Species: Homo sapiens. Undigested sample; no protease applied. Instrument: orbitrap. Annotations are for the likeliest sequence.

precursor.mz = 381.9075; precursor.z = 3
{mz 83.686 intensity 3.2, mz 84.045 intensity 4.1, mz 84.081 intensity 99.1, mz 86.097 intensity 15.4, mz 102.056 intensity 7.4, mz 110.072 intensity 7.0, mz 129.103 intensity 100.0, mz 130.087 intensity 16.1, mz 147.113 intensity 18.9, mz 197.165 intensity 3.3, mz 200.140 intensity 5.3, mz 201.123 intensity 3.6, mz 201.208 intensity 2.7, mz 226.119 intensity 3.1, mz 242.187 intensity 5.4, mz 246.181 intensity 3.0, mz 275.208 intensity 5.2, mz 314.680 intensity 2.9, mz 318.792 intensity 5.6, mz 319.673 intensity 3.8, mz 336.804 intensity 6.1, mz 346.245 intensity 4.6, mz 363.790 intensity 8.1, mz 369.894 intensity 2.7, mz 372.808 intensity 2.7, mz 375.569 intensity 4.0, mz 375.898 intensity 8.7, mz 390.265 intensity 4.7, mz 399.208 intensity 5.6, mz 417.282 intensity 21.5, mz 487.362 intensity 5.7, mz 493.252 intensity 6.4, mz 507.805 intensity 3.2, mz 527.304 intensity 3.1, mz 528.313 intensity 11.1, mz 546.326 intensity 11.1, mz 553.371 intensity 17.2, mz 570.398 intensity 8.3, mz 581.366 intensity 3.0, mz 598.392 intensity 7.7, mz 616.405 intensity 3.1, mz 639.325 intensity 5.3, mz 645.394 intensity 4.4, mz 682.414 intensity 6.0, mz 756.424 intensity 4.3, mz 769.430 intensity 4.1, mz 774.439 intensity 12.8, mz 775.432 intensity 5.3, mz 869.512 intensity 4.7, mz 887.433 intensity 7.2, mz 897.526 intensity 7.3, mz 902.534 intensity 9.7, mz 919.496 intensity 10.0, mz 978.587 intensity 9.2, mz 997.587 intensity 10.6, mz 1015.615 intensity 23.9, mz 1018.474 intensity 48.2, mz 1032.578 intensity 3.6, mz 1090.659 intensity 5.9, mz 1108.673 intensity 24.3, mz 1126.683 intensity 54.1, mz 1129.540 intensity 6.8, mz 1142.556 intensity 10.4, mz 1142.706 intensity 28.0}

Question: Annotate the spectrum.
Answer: 147.113 is y1 +K, 275.208 is y2 +K, 346.245 is y3 +A, 417.282 is y4 +A, 546.326 is y5 +E, 645.394 is y6 +V, 774.439 is y7 +E, 902.534 is y8 +K, 1015.615 is y9 +L, 242.187 is b2 +KL, 598.392 is b5 +KEV, 869.512 is b8 +EAA, 129.103 is y1-H2O, 130.087 is y1-NH3, 528.313 is y5-H2O, 756.424 is y7-H2O, 581.366 is b5-NH3, 570.398 is a5, 84.045 is immonium E-H2O, 84.081 is immonium K-NH3, 86.097 is immonium L/I, 102.056 is immonium E

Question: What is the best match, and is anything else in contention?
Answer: KLKEVEAAKK
ID confidence: 99%

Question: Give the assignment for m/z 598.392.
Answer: The peak at m/z 598.392 is assigned to b5, which represents the first 5 residues (KLKEV), charge 1+.

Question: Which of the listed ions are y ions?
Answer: y1, y2, y3, y4, y5, y6, y7, y8 and y9.